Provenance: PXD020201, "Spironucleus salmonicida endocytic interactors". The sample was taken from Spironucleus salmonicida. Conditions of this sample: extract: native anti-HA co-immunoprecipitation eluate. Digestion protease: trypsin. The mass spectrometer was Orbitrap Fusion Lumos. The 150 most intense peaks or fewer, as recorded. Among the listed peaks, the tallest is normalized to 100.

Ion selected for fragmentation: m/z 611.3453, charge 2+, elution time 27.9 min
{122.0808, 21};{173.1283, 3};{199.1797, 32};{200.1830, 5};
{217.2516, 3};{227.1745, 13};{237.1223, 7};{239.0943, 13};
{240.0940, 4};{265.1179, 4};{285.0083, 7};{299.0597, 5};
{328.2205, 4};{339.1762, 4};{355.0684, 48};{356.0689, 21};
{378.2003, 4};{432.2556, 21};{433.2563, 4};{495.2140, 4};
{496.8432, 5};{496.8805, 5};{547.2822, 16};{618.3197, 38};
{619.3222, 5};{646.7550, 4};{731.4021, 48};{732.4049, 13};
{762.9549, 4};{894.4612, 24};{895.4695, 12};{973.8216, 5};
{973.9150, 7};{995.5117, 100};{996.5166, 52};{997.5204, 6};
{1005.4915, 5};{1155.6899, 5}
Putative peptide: IITYLADVASR
Confidence: secure, 99%
Other possibilities: none close
PTMs: none
Elemental formula: C55H92N14O17
Precursor error: -0.4 ppm
Intensity explained: 70%
Bond coverage: 6 of 10
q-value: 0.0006
Observed mass: 1220.676 Da
Order not shown by the fragments: V8-R11
What each peak is: 432.2556: y4 | 547.2822: y5 | 618.3197: y6 | 731.4021: y7 | 894.4612: y8 | 995.5117: y9 | 227.1745: b2 | 328.2205: b3 | 199.1797: a2 | 237.1223: int(TY-28) | 265.1179: int(TY) | 378.2003: int(ITY) | 200.1830: a2 isotope | 433.2563: y4 isotope | 619.3222: y6 isotope | 732.4049: y7 isotope | 895.4695: y8 isotope | 996.5166: y9 isotope | 997.5204: y9 2nd isotope